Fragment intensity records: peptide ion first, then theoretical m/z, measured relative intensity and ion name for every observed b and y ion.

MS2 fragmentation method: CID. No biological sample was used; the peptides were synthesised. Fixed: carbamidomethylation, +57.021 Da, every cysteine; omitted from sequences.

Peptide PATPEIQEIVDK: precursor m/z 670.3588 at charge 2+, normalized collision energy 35
262.1397 4 y2
270.1448 21 b3
361.2082 5 y3
474.2922 5 y4
496.2402 2 b5
535.7900 17 y9++
586.3139 41 y10++
603.3348 4 y5
609.3243 3 b6
731.3934 9 y6
737.3828 2 b7
844.4775 14 y7
866.4254 3 b8
973.5201 6 y8
979.5095 4 b9
1070.5729 100 y9
1078.5779 4 b10
1171.6205 25 y10
1193.6049 5 b11
1242.6576 4 y11

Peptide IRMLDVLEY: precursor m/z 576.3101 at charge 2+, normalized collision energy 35
182.0812 22 y1
270.1924 2 b2
311.1237 13 y2
364.7098 1 b6++
421.2519 9 b7++
424.2078 15 y3
485.7731 100 b8++
514.3170 7 b4
523.2762 5 y4
629.3439 10 b5
638.3032 4 y5
728.4124 32 b6
841.4964 66 b7
882.4277 3 y7
970.5390 100 b8

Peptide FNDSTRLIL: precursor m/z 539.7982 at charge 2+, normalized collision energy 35
245.1860 7 y2
262.1186 8 b2
377.1456 6 b3
409.2425 6 y7++
417.7089 18 b7++
464.1776 2 b4
466.2640 37 y8++
474.2509 100 b8++
514.3712 3 y4
615.4188 4 y5
702.4509 8 y6
721.3264 8 b6
817.4778 23 y7
834.4105 23 b7
931.5208 3 y8
947.4945 15 b8

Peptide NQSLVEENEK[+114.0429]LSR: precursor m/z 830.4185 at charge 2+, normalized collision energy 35
243.1088 6 b2
262.1510 8 y2
330.1408 6 b3
375.2350 14 y3
443.2249 7 b4
495.2542 1 y7++
542.2933 18 b5
559.7755 2 y8++
609.3097 4 y9++
617.3729 23 y4
643.3046 1 b10++
665.8517 3 y10++
671.3359 7 b6
709.3677 23 y11++
746.4155 10 y5
773.3970 32 y12++
800.3785 7 b7
860.4584 25 y6
914.4214 3 b8
989.5010 35 y7
1043.4640 8 b9
1118.5437 100 y8
1217.6121 66 y9
1285.6019 10 b10
1330.6962 16 y10
1398.6859 11 b11
1417.7281 25 y11
1485.7180 7 b12

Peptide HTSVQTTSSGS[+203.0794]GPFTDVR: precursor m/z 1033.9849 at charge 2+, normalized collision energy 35
326.1459 1 b3
389.2143 16 y3
425.2143 25 b4
490.2620 5 y4
553.2729 24 b5
569.7724 2 y9++
613.2884 3 y10++
637.3304 6 y5
638.7862 7 b11++
654.3206 12 b6
667.2969 1 b12++
707.3282 4 y12++
715.8234 5 b13++
734.3832 24 y6
755.3682 10 b7
789.3575 3 b14++
791.4046 48 y7
821.8814 2 y14++
842.4003 12 b8
871.4156 15 y15++
897.3948 5 b16++
914.9316 100 y16++
929.4323 18 b9
946.9291 5 b17++
965.4554 6 y17++
986.4537 21 b10
1276.5652 3 b11
1312.6016 17 y11
1333.5867 6 b12
1413.6492 23 y12
1430.6394 2 b13
1514.6969 25 y13
1577.7078 9 b14
1642.7555 24 y14
1741.8239 2 y15
1793.7825 71 b16
1828.8560 43 y16
1892.8508 7 b17
1929.9036 3 y17

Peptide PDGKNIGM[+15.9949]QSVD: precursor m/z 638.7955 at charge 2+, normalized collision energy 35
213.0870 7 b2
233.1132 4 y2
270.1085 6 b3
320.1452 2 y3
398.2034 22 b4
415.1973 7 b8++
448.2038 13 y4
479.2266 14 b9++
504.2449 5 y9++
512.2463 12 b5
522.7426 46 b10++
532.7557 8 y10++
572.2768 100 b11++
590.2692 14 y11++
595.2392 20 y5
625.3304 86 b6
652.2607 11 y6
682.3519 20 b7
765.3447 20 y7
829.3873 34 b8
879.3876 16 y8
957.4459 22 b9
1044.4779 12 b10
1064.5040 20 y10
1179.5310 13 y11

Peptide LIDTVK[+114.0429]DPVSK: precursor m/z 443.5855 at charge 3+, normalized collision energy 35
215.6366 2 y4++
227.1754 12 b2
234.1448 3 y2
333.2133 1 y3
342.2024 4 b3
392.7318 3 b6++
394.2191 21 y6++
430.2660 18 y4
450.2453 2 b7++
494.2771 5 y8++
542.3184 13 b5
545.2930 13 y5
548.3058 2 b9++
551.7906 100 y9++
608.3326 17 y10++
787.4308 4 y6

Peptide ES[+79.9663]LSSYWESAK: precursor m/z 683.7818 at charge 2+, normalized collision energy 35
218.1499 3 y2
297.0482 4 b2
305.1819 29 y3
392.1872 3 y6++
410.1323 2 b3
434.2245 44 y4
435.7032 8 y7++
479.2193 21 y8++
497.1643 2 b4
535.7613 4 y9++
584.1964 2 b5
619.2605 4 y10++
620.3038 100 y5
747.2597 1 b6
783.3672 50 y6
870.3992 51 y7
957.4312 47 y8
1070.5153 5 y9
1149.4136 1 b9
1220.4507 2 b10

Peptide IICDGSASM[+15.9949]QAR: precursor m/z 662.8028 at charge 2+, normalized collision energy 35
227.1754 6 b2
246.1561 2 y2
374.2146 8 y3
387.2061 10 b3
502.2330 9 b4
521.2501 9 y4
549.7188 100 y10++
559.2545 4 b5
606.2608 14 y11++
608.2820 32 y5
646.2865 8 b6
679.3192 20 y6
717.3236 9 b7
766.3512 10 y7
804.3557 3 b8
823.3727 23 y8
938.3996 25 y9
951.3911 3 b9
1079.4496 3 b10
1098.4303 36 y10
1150.4867 6 b11

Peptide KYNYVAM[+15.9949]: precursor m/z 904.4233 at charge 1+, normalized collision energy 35
292.1656 2 b2
336.1588 3 y3
406.2085 5 b3
499.2221 4 y4
569.2719 13 b4
613.2650 6 y5
668.3402 95 b5
739.3774 100 b6
776.3284 5 y6

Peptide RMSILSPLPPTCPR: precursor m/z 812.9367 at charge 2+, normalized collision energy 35
272.1717 12 y2
288.1489 6 b2
375.1809 3 b3
420.7234 6 y7++
432.2024 9 y3
449.7626 6 b8++
469.2498 3 y8++
488.2650 12 b4
498.2890 31 b9++
512.7659 9 y9++
533.2501 25 y4
569.3079 9 y10++
597.3392 6 b11++
601.3490 19 b5
625.8499 9 y11++
630.3028 19 y5
669.3659 12 y12++
677.3545 9 b12++
688.3810 25 b6
725.8809 19 b13++
727.3556 62 y6
734.8862 19 y13++
785.4338 81 b7
840.4396 6 y7
898.5179 100 b8
937.4924 62 y8
995.5707 19 b9
1024.5244 44 y9
1092.6234 25 b10
1137.6085 25 y10
1193.6711 19 b11
1250.6925 6 y11
1337.7246 22 y12
1353.7018 16 b12
1450.7545 22 b13
1468.7650 28 y13

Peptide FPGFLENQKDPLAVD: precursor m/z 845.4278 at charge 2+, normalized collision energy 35
302.1499 1 b3
449.2183 1 b4
514.2871 6 y5
562.3024 3 b5
588.7878 3 b10++
629.3141 2 y6
691.3450 4 b6
693.8563 13 b12++
729.3748 62 b13++
757.4091 4 y7
771.8936 3 y14++
778.9090 100 b14++
805.3879 3 b7
933.4465 4 b8
999.5106 3 y9
1061.5415 6 b9
1128.5531 3 y10
1176.5684 19 b10
1241.6372 3 y11
1386.7052 3 b12
1445.7271 1 y13
1457.7423 2 b13

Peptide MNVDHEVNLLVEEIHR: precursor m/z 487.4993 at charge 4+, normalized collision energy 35
175.1190 2 y1
213.1346 2 y3++
246.0907 5 b2
261.4767 1 y6+++
299.1261 2 b5++
312.1779 3 y2
342.1772 5 y5++
345.1591 1 b3
363.6474 2 b6++
374.8804 2 y9+++
391.7114 9 y6++
407.9032 13 y10+++
413.1816 8 b7++
425.2619 4 y3
448.2534 11 y7++
450.9174 2 y11+++
460.1860 6 b4
470.2031 13 b8++
496.6037 3 y12+++
504.7955 3 y8++
526.7451 5 b9++
534.9460 10 y13+++
554.3045 4 y4
561.8170 13 y9++
567.9688 54 y14+++
583.2872 5 b10++
591.6260 2 b15+++
597.2449 1 b5
605.9831 100 y15+++
611.3511 5 y10++
675.8724 3 y11++
683.3471 9 y5
697.3427 2 b12++
744.4019 1 y12++
782.4155 4 y6
801.9153 1 y13++
825.3560 5 b7